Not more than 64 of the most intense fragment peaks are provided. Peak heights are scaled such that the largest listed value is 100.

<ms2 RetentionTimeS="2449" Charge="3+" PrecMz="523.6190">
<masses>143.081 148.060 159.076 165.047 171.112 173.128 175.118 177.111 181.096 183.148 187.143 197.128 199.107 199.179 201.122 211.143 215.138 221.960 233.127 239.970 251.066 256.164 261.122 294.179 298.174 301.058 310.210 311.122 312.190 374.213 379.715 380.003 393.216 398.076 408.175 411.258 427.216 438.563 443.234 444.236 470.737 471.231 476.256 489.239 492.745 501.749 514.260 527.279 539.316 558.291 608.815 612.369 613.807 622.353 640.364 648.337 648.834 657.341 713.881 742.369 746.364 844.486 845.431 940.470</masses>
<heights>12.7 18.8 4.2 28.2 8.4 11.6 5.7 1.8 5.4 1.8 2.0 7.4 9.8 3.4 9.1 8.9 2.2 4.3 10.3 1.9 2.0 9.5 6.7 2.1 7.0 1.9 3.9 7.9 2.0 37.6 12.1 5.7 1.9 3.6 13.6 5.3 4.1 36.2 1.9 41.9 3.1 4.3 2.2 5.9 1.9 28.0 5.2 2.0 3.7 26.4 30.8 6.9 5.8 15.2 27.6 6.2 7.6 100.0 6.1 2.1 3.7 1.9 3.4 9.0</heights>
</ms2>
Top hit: AALPTLN(deam)ELRDAGAR
Confidence in the match: 99%
Molecular formula: C66H113N21O23
Share of listed intensity explained: 64%
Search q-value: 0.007
Observed mass: 1567.835 Da
Order not shown by the fragments: L9-R10, A12-A14
Peaks accounted for:
175.12,y1
374.21,y4
489.24,y5
379.72,y7 2+
444.24,y8 2+
501.75,y9 2+
558.29,y10 2+
608.82,y11 2+
657.34,y12 2+
438.56,y12 3+
713.88,y13 2+
476.26,y13 3+
143.08,b2
256.16,b3
471.23,y5-H2O
492.75,y9-H2O 2+
648.34,y12-H2O 2+
171.11,PT-CO internal
181.10,PT-H2O internal
183.15,LP-CO internal
187.14,TL-CO internal
197.13,TL-H2O internal
199.11,PT internal
211.14,LP internal
215.14,TL internal
294.18,LPT-H2O internal
312.19,LPT internal
427.22,PTLN(deam) internal
514.26,N(deam)ELR internal
648.83,y12-H2O 2+ M+1

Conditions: Sample details: organism: Homo sapiens; material: dental calculus. Digestion protease: trypsin. Fragmentation was carried out by HCD, with Q Exactive HF as the instrument.